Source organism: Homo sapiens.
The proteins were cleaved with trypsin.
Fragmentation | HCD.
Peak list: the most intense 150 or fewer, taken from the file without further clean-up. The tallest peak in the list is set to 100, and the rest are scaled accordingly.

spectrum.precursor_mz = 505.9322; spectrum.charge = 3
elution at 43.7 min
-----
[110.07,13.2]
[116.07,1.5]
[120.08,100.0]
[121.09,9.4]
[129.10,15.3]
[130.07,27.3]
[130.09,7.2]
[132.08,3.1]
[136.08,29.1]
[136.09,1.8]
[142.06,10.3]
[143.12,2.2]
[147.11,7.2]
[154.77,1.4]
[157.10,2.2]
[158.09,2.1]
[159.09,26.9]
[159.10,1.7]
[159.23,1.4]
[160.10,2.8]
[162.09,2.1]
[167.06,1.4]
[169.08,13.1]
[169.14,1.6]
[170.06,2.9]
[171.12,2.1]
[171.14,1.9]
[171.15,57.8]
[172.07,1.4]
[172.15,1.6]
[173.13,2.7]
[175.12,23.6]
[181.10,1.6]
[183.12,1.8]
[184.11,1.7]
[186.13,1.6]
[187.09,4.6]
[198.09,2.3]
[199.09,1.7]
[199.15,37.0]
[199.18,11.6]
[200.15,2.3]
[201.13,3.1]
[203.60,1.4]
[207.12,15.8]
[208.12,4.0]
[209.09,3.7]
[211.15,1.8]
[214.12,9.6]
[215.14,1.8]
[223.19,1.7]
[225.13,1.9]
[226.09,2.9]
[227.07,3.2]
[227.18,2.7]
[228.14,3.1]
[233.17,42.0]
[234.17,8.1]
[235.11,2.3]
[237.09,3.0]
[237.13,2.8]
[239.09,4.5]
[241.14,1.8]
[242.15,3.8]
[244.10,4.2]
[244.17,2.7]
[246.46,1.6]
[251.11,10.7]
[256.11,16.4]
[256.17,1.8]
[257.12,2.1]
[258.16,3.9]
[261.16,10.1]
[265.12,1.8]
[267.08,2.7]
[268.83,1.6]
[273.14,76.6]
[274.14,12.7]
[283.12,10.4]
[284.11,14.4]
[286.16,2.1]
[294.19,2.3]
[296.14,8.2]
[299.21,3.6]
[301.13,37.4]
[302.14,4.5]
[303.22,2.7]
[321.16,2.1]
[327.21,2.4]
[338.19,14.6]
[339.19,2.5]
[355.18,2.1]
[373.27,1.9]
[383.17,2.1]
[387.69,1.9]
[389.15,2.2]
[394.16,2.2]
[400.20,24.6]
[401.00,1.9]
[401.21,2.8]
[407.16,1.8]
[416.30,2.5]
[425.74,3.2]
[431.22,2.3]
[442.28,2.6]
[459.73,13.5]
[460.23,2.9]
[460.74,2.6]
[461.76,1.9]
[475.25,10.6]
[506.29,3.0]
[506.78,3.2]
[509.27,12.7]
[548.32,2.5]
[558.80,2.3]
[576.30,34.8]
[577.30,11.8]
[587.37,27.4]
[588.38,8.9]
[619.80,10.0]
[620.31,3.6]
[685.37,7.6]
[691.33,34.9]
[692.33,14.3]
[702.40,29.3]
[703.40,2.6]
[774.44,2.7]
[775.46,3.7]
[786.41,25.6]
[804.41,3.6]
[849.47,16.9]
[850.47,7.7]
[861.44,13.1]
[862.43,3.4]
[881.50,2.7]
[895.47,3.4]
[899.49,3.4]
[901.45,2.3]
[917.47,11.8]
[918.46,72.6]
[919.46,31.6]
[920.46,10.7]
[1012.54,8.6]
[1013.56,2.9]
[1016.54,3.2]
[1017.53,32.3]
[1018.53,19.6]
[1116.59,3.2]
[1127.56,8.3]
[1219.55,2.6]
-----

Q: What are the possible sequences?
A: {"NWVVVGGLN[Deamidated]THYR": 0.98}

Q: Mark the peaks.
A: a2 273.14; y8 918.46; int(VV-CO) 171.15; b2 301.13; int(VV) 199.15; y5 691.33; y4 576.30; y9 1017.53; y8 iso1 919.46; imm Y 136.08; imm W 159.09; b3 400.20; y1 175.12; y9 iso1 1018.53; int(VG-CO) 129.10; y2 338.19; b2-NH3 284.11; y5 iso1 692.33; y8++ 459.73; imm H 110.07; y7 861.44; a2 iso1 274.14; y9++ 509.27; y4 iso1 577.30; y8 iso2 920.46; y3 475.25; b2-H2O 283.12; int(VGG) 214.12; b2 iso1 302.14; int(WV-CO) 258.16; y6 804.41; y10 1116.59; int(GGL) 228.14; y8++ iso1 460.23; imm W iso1 160.10; y2 iso1 339.19; int(VGGL) 327.21; y7++ 431.22; y10++ 558.80; int(GL-CO) 143.12; int(VG) 157.10; b3-NH3 383.17; y2-NH3 321.16; int(WV) 286.16; int(GL) 171.12; int(VVG) 256.17; int(VV-CO) iso1 172.15

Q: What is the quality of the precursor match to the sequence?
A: Calc. m/z 505.9283, error +7.7 ppm.